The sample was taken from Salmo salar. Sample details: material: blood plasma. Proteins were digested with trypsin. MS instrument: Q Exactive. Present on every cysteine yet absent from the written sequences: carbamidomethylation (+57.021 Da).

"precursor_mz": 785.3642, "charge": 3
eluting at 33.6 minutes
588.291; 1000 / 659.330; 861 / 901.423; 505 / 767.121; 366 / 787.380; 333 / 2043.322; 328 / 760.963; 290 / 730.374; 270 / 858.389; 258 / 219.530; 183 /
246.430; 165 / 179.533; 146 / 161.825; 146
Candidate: GETGPAGPKGEAGASGENGAAGAMGPR
Est. probability: 60%
Precursor neutral mass: 2353.071 Da
What each peak is: y6 588.29, y7 659.33, y10 901.42, y9 787.38, y8 730.37